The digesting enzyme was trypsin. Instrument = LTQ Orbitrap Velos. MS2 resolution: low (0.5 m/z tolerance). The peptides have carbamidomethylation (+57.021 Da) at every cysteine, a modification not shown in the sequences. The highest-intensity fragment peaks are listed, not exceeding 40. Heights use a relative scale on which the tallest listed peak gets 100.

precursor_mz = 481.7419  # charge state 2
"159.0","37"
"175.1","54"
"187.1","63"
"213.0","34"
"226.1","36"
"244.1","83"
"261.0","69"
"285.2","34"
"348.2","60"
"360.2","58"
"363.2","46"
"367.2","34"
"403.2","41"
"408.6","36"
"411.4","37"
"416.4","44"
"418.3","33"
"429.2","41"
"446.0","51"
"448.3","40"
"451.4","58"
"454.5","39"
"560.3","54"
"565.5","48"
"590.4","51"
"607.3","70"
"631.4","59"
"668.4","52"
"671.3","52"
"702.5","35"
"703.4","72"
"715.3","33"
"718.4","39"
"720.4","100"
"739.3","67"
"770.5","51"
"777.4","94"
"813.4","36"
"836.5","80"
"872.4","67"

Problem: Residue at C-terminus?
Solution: R = arginine.

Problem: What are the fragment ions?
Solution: y1+ (175.1), b2+ (261.0), y3+ (360.2), b4+ (403.2), y8++ (416.4), y5+ (560.3), y6+ (631.4), y7+ (702.5)

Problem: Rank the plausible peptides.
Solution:
- MEAALSNAR, 0.99

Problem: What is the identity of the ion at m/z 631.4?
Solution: m/z 631.4 is labelled y6+, which refers to the last 6 residues (ALSNAR), charge 1+.